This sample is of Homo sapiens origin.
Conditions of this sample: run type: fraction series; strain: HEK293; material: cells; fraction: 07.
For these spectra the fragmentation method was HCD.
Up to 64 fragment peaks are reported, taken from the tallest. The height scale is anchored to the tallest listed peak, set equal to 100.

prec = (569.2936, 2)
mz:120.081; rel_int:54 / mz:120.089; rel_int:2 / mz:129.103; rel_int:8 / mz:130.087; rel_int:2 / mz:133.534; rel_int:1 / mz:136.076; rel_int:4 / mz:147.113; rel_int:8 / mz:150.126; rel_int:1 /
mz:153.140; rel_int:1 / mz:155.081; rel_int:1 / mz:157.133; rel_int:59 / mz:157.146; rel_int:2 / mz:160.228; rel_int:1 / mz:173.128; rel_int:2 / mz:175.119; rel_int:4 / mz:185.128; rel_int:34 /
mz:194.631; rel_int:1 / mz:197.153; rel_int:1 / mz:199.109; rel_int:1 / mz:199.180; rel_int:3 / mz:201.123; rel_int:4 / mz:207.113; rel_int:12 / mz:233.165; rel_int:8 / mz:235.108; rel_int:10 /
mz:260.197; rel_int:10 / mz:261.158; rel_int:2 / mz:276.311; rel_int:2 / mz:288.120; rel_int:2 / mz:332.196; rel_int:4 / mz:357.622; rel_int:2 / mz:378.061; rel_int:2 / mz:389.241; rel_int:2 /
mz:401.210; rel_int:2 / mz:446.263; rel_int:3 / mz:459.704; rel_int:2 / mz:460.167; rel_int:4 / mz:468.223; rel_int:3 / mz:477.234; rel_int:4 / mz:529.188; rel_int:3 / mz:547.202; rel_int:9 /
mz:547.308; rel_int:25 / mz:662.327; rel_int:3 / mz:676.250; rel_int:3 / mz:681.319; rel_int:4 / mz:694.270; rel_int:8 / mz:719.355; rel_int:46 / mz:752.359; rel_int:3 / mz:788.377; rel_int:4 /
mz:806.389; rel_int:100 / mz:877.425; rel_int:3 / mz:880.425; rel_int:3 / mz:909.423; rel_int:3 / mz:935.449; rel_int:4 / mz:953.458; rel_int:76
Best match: ALFSGDTGEIK (99%)
Modifications: none; Intensity explained: 85%; Backbone bonds with an ion: 9 of 10; Species: Homo sapiens; Observed mass: 1136.573 Da
Identified fragments: 806.39 -> y8 | 953.46 -> y9 | 157.13 -> a2 | 120.08 -> F immonium | 719.36 -> y7 | 185.13 -> b2 | 547.31 -> y5 | 207.11 -> internal FS-CO | 235.11 -> internal FS | 260.20 -> y2 | 129.10 -> y1-H2O | 147.11 -> y1 | 233.17 -> internal LF-CO | 332.20 -> b3 | 477.23 -> y9++ | 935.45 -> y9-H2O | 788.38 -> y8-H2O | 662.33 -> y6 | 446.26 -> y4 | 468.22 -> y9-H2O++ | 130.09 -> y1-NH3 | 389.24 -> y3 | 261.16 -> internal LF | 288.12 -> internal TGE